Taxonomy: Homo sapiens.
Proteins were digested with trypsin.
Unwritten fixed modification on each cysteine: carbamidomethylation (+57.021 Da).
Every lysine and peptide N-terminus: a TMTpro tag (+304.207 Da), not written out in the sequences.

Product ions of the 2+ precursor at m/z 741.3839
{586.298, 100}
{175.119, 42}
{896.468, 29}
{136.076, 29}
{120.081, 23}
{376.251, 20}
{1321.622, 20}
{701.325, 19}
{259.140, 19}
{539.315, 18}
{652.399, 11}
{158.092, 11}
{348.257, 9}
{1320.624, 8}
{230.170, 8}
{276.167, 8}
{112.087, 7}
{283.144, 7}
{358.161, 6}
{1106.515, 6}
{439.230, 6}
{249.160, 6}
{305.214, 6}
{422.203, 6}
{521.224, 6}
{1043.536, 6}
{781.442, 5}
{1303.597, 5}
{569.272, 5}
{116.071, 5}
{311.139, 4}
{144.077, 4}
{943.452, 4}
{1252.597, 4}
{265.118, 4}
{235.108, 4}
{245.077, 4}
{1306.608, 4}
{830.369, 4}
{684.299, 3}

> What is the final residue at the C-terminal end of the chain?
Residue: arginine (R).

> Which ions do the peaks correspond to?
- 175.12: y1+
- 276.17: y2+
- 439.23: y3+
- 586.30: y4+
- 701.33: y5+
- 830.37: y6+
- 943.45: y7+
- 1106.52: y8+
- 376.25: b1+
- 539.32: b2+
- 652.40: b3+
- 781.44: b4+
- 896.47: b5+
- 1043.54: b6+
- 158.09: y1-NH3+
- 259.14: y2-NH3+
- 422.20: y3-NH3+
- 569.27: y4-NH3+
- 684.30: y5-NH3+
- 348.26: a1+
- 245.08: int. ED
- 265.12: int. YT
- 283.14: int. FY-CO
- 311.14: int. FY
- 358.16: int. LED
- 521.22: int. YLED
- 112.09: imm R-NH3
- 120.08: imm F
- 136.08: imm Y
- 305.21: intact tag

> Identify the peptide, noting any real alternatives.
AYLEDFYTR
Match confidence: 99%

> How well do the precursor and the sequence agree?
Compared with the calculated m/z (741.3834), the error amounts to +0.6 ppm.